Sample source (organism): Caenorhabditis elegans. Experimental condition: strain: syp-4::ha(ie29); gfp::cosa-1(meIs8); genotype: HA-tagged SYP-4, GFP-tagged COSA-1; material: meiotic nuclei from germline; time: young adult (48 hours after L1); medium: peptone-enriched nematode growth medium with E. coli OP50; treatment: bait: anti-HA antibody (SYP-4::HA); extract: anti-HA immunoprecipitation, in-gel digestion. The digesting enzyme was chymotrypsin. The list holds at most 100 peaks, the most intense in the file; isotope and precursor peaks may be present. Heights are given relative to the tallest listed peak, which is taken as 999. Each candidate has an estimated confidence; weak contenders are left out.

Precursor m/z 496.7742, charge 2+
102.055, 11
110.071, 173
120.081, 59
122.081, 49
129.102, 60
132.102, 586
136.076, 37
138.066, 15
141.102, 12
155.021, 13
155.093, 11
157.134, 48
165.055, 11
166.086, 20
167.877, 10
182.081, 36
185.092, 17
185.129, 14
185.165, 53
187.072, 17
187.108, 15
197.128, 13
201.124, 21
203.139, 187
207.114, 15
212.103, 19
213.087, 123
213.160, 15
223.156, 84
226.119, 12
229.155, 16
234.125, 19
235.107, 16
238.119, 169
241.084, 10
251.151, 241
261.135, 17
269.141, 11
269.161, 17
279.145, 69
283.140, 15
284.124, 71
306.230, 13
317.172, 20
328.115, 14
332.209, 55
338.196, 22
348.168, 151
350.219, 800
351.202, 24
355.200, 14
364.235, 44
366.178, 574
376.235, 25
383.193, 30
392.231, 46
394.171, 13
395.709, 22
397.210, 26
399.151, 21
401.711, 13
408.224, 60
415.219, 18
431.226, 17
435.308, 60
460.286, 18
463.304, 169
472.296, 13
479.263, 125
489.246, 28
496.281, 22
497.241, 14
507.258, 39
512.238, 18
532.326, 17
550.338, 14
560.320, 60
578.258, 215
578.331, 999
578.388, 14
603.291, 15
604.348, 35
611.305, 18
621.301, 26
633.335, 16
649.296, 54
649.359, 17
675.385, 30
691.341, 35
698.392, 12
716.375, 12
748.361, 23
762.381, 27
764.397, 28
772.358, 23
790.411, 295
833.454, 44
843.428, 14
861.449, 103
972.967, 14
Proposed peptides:
#1 VIHLDPDAL, probability 99%
Modifications: none | Calculated monoisotopic mass: 991.5338 Da | Error: +0.0 ppm | Matched intensity: 72% | Cleavages seen: 7 of 8 | From protein: Ribosomal RNA-processing protein 7 homolog (ZC434.4, Q23314) | Measured neutral mass: 991.534 Da | Termini: one end was not made by the enzyme
What each peak is: y1 +L 132.102; y2 +A 203.139; y4 +PD 415.219; b2 +VI 213.160; b3 +H 350.219; b4 +L 463.304; b5 +D 578.331; b6 +P 675.385; b6 2+ 338.196; b7 +D 790.411; b7 2+ 395.709; b8 +A 861.449; b8 2+ 431.226; y2-H2O 185.129; y4-H2O 397.210; y5-H2O 512.238; y7-H2O 762.381; b3-H2O 332.209; b5-H2O 560.320; a2 185.165; a4 435.308; a5 550.338; a8 833.454; int. DP-CO 185.092; int. DA 187.072; int. DP 213.087; int. IH-CO 223.156; int. IH 251.151; int. PDA 284.124; int. DPD 328.115; int. IHL 364.235; int. HLD 366.178; int. DPDA 399.151; int. IHLD 479.263; imm. H 110.071